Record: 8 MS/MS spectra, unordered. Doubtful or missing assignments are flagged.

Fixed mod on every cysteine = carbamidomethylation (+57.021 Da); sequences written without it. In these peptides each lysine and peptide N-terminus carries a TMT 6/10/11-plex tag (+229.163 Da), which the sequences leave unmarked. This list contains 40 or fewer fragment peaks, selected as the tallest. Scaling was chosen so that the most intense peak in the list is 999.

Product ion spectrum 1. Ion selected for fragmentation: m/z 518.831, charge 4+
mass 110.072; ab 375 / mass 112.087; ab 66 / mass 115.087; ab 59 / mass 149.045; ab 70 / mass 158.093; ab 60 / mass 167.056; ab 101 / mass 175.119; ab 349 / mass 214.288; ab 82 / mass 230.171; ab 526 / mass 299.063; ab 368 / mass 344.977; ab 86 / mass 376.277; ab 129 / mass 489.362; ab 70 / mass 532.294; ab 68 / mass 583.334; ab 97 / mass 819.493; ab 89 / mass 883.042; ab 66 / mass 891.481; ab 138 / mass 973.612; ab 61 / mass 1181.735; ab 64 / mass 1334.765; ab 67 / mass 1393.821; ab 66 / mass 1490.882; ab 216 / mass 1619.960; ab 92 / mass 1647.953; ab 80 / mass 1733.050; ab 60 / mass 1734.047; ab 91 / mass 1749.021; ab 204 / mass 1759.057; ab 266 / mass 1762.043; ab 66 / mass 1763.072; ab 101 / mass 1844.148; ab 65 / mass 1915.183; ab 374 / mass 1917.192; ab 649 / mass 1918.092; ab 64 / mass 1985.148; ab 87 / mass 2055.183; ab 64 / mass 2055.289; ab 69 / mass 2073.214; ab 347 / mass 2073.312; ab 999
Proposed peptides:
1. AKENTSHKIK - about even
Measured neutral mass: 2071.295 Da
Fragment ions: 110.072 immonium H, 230.171 tag ion, 376.277 y1, 489.362 y2

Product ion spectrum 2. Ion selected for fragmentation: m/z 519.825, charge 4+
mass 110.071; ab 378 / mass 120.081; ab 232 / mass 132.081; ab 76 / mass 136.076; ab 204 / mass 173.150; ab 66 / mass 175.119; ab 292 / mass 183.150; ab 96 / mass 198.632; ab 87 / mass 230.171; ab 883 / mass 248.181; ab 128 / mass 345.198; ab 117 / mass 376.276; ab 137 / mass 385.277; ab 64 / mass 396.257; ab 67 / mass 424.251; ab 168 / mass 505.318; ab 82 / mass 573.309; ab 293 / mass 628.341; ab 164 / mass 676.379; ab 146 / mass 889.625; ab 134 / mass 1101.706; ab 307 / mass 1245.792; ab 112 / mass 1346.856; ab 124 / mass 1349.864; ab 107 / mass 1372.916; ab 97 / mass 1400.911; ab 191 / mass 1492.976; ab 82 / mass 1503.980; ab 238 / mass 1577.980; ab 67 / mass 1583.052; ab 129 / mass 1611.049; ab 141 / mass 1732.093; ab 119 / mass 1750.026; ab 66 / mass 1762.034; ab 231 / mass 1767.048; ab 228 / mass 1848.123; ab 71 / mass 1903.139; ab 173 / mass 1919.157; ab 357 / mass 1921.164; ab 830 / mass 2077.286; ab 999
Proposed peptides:
1. DLDLKKPIYQR - almost certain
Backbone bonds with an ion: 5 of 10
From protein: S-adenosylmethionine synthase isoform type-2 (MAT2A, P31153)
Measured neutral mass: 2075.271 Da
Residues the ladder does not order: L2-D3, L4-K6, P7-I8, Y9-Q10
Fragment ions: 136.076 immonium Y, 175.119 y1, 230.171 tag ion, 345.198 b1, 573.309 b3, 676.379 y5, 1372.916 a6, 1400.911 b6, 1503.980 y8, 1583.052 a8, 1611.049 b8, 1732.093 y10

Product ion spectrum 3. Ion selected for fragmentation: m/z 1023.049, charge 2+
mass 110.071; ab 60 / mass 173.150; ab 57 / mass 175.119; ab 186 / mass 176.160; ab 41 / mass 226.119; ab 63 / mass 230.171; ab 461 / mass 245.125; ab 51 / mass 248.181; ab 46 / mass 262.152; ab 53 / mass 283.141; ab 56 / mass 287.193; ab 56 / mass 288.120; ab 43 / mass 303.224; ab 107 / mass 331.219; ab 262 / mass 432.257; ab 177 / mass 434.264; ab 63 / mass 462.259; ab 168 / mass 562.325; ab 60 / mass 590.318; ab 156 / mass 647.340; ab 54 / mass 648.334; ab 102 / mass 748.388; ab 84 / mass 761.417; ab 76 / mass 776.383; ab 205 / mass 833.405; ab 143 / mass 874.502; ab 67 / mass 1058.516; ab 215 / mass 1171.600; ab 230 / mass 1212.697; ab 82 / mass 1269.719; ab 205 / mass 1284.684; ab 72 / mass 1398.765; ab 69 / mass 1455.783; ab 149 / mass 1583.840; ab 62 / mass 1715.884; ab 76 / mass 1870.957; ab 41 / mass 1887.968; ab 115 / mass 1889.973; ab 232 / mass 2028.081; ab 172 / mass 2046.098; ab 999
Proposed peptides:
1. TMQGEGPQLLLSEAVSR - almost certain
Backbone bonds with an ion: 13 of 16
From protein: Large proline-rich protein BAG6 (BAG6, P46379)
Measured neutral mass: 2044.083 Da
Residues the ladder does not order: P7-Q8, S12-E13, A14-V15
Fragment ions: 175.119 y1, 226.119 int PQ, 230.171 tag ion, 245.125 y2-NH3, 262.152 y2, 283.141 int GPQ, 288.120 int SEA, 303.224 a1, 331.219 b1, 432.257 y4, 434.264 a2, 462.259 b2, 562.325 a3, 590.318 b3, 647.340 b4, 648.334 y6, 748.388 a5, 761.417 y7, 776.383 b5, 833.405 b6, 874.502 y8, 1058.516 b8, 1171.600 b9, 1212.697 y11, 1269.719 y12, 1284.684 b10, 1398.765 y13, 1455.783 y14, 1583.840 y15

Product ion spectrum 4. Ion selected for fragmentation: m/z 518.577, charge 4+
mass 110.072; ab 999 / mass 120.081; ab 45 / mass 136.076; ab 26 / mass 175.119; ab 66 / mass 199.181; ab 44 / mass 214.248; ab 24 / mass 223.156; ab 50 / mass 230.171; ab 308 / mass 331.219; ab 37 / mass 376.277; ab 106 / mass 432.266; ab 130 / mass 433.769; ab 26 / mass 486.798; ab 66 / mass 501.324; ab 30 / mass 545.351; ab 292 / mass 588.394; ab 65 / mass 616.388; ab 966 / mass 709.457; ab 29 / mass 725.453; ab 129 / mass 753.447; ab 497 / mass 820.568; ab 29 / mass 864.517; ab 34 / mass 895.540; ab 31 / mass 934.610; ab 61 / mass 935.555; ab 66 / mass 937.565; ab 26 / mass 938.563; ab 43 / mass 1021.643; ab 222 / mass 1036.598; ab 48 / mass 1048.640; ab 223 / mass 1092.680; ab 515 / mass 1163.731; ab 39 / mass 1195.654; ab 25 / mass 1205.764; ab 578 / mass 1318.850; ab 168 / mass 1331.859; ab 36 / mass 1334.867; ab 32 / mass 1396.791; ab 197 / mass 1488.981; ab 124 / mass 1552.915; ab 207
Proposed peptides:
1. TTLAHIIASNSKK - almost certain
Backbone bonds with an ion: 11 of 12
From protein: ATPase WRNIP1 (WRNIP1, Q96S55)
Measured neutral mass: 2070.279 Da
Residues the ladder does not order: S11-K12
Fragment ions: 110.072 immonium H, 230.171 tag ion, 331.219 b1, 376.277 y1, 432.266 b2, 433.769 b6 2+, 545.351 b3, 588.394 a4, 616.388 b4, 725.453 a5, 753.447 b5, 820.568 y3, 934.610 y4, 1021.643 y5, 1092.680 y6, 1205.764 y7, 1318.850 y8

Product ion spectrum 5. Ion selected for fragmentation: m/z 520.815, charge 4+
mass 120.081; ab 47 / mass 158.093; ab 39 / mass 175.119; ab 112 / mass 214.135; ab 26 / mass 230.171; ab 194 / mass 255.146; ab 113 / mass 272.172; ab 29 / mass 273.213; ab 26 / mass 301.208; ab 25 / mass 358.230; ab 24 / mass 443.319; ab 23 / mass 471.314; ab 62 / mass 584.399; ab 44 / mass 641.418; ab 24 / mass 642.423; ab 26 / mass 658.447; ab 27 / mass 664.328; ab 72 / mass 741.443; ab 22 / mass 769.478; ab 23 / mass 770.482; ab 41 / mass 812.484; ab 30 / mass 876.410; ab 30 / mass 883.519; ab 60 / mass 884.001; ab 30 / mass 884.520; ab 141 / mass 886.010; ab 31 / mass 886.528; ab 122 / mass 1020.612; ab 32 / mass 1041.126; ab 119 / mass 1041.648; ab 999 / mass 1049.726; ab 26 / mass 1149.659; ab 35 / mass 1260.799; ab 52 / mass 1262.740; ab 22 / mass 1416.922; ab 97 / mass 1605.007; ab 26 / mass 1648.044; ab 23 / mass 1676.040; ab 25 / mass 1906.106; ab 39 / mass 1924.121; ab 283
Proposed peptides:
1. IFKKPDSTATER - highly likely
Backbone bonds with an ion: 5 of 11
From protein: Serum response factor-binding protein 1 (SRFBP1, Q8NEF9)
Measured neutral mass: 2079.231 Da
Residues the ladder does not order: I1-K4, P5-D6, S7-T8, T10-E11
Fragment ions: 120.081 immonium F, 158.093 y1-NH3, 175.119 y1, 230.171 tag ion, 664.328 y6, 876.410 y8, 1416.922 b6, 1605.007 b8, 1648.044 a9, 1676.040 b9

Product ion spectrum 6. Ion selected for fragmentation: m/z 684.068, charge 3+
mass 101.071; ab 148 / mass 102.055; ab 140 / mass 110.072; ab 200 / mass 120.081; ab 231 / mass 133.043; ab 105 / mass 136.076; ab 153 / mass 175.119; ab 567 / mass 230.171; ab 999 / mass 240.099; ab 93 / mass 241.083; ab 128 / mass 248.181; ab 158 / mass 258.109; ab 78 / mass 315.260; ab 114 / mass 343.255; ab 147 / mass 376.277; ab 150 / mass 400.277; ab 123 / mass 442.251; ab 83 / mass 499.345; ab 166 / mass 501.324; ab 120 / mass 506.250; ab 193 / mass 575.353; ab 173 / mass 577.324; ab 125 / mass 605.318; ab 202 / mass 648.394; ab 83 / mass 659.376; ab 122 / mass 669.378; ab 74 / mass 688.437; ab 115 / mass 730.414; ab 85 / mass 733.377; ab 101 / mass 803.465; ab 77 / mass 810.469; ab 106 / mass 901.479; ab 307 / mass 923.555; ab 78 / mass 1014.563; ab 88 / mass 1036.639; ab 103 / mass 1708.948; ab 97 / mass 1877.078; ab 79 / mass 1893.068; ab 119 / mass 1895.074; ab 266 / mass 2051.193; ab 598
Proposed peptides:
1. LGVCANGLLIYKDR - almost certain
Backbone bonds with an ion: 10 of 13
From protein: Band 4.1-like protein 2 (EPB41L2, O43491)
Measured neutral mass: 2049.182 Da
Residues the ladder does not order: N6-G7, Y11-D13
Fragment ions: 133.043 immonium C(cam), 136.076 immonium Y, 175.119 y1, 230.171 tag ion, 315.260 a1, 343.255 b1, 400.277 b2, 499.345 b3, 659.376 b4, 730.414 b5, 810.469 y4, 901.479 b7, 923.555 y5, 1014.563 b8, 1036.639 y6

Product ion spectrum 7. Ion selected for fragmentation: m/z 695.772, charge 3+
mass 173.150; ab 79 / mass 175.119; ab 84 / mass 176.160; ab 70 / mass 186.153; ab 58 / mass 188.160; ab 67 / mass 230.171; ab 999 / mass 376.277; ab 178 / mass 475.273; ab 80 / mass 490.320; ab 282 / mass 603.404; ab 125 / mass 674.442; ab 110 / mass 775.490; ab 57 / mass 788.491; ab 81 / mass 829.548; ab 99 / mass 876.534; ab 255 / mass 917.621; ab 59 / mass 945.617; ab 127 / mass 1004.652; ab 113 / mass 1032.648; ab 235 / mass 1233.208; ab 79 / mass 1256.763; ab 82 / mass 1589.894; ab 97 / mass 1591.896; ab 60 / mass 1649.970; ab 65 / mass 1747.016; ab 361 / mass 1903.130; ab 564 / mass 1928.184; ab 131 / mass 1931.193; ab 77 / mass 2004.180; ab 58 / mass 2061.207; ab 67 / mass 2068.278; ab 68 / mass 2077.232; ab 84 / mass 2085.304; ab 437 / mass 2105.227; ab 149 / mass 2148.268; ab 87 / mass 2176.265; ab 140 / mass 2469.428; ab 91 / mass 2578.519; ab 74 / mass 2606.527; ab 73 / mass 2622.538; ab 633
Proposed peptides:
1. LQALEKDKPSLR - about even
Measured neutral mass: 2084.294 Da
Fragment ions: 175.119 y1, 230.171 tag ion, 829.548 y5, 1256.763 b7, 2085.304 prec

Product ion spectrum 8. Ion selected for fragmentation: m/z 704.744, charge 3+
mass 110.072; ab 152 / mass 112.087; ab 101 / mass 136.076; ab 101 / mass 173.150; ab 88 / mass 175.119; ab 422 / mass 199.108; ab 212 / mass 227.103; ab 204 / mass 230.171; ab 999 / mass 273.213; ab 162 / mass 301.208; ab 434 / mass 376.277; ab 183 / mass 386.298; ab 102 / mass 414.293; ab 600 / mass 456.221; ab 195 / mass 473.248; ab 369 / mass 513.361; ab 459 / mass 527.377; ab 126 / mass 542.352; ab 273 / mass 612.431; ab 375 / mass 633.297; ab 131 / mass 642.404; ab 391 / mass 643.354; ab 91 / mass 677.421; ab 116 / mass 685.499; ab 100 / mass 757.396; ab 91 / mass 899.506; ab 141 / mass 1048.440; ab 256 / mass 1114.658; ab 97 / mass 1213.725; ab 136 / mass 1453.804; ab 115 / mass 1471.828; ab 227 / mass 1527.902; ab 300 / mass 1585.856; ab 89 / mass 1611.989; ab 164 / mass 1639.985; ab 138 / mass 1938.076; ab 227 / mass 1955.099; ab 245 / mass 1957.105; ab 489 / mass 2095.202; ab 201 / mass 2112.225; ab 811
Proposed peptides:
1. ALIDQEVKNGIPSNR - almost certain
Backbone bonds with an ion: 10 of 14
From protein: Acyl-protein thioesterase 1 (LYPLA1, O75608)
Measured neutral mass: 2111.210 Da
Residues the ladder does not order: Q5-E6, G10-I11, P12-N14
Fragment ions: 112.087 immonium R-NH3, 175.119 y1, 230.171 tag ion, 273.213 a1, 301.208 b1, 386.298 a2, 414.293 b2, 456.221 y4-NH3, 473.248 y4, 527.377 b3, 642.404 b4, 643.354 y6, 757.396 y7, 899.506 b6, 1114.658 y8, 1213.725 y9, 1453.804 y11-NH3, 1585.856 y12, 1611.989 a11, 1639.985 b11, 2112.225 prec

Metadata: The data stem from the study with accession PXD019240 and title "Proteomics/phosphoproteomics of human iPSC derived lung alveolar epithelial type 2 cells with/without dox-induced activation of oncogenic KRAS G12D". Taxon: Homo sapiens. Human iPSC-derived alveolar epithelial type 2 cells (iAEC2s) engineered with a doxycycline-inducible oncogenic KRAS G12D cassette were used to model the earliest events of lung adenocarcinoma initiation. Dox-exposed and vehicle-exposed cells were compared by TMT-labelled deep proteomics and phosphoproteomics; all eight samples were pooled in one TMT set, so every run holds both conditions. enzyme=trypsin. Run on Q Exactive HF-X. Where isotope peaks gave a fragment's charge, it was converted to its singly charged m/z.